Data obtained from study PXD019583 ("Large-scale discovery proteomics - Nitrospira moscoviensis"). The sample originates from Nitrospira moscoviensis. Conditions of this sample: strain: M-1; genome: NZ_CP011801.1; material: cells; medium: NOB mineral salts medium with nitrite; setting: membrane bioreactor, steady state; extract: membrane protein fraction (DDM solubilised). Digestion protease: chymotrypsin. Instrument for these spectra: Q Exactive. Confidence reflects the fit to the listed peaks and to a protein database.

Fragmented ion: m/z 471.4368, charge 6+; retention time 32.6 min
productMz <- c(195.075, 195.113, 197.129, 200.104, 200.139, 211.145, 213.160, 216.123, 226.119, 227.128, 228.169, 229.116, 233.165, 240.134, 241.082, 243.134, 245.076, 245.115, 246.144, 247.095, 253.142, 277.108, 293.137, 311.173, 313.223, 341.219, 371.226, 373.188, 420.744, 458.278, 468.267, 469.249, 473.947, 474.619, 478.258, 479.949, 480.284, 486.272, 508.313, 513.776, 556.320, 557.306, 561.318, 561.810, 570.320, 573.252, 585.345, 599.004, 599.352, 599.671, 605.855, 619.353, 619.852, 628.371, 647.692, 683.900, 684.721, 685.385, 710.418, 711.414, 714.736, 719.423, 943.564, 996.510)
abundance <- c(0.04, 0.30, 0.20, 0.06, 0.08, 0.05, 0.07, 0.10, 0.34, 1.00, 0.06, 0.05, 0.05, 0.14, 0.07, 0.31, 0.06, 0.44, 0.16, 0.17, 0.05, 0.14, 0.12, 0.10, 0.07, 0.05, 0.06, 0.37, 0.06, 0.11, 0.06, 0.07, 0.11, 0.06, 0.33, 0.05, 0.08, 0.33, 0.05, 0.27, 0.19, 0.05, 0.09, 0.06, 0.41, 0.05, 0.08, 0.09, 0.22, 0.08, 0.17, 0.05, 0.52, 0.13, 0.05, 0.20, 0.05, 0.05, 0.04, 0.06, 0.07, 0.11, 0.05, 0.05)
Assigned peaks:
m/z 420.744: b7²⁺
m/z 478.258: b8²⁺
m/z 513.776: b9²⁺
m/z 570.320: b10²⁺
m/z 619.852: b11²⁺
m/z 683.900: b12²⁺
m/z 719.423: b13²⁺
m/z 479.949: b13³⁺
m/z 599.004: b16³⁺
m/z 684.721: b18³⁺
m/z 243.134: y2-H2O
m/z 469.249: b8-H2O²⁺
m/z 561.318: b10-H2O²⁺
m/z 561.810: b10-NH3²⁺
m/z 710.418: b13-H2O²⁺
m/z 313.223: int(KAL)
m/z 480.284: b13³⁺+i
Putative peptide: ERAKRQADALVKALEDEKAKLAQEL
Estimated probability: 90%
PTMs: none
Monoisotopic mass: 2822.5614 Da
Precursor error: +5.6 ppm
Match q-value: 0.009
Stretches of unproven order: E1-A7, L14-D16, E17-K18, A19-L25